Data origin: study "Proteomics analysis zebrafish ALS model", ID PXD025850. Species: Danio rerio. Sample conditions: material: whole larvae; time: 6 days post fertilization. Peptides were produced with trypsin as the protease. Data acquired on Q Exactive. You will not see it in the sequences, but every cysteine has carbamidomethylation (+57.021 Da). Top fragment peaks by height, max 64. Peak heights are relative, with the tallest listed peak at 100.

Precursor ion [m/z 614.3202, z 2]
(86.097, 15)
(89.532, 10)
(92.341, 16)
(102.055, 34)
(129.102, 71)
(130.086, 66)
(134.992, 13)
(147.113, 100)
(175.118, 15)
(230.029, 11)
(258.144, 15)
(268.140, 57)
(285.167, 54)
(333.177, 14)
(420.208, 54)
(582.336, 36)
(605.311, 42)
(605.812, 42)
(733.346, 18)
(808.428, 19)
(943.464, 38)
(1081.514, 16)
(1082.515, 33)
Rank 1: QRPISPESGEK
How sure: firm, 99%
PTMs: none
Elemental formula: C51H86N16O19
Precursor error: +0.3 ppm
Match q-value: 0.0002
From protein: Cell division control protein 42 homolog (cdc42l, Q7ZUQ1)
Species: Danio rerio
Stretches of unproven order: Q1-R2, P3-I4, P6-E7, G9-E10
Peak annotations:
ion	m/z
imm(L/I)	86.097
imm(E)	102.055
y1-H2O	129.102
y1-NH3	130.086
y1	147.113
y2-H2O	258.144
b2-NH3	268.140
b2	285.167
y3	333.177
y4	420.208
b5	582.336
prec-H2O^2+	605.311
prec-NH3^2+	605.812
y7	733.346
b7	808.428
y9	943.464
b10	1081.514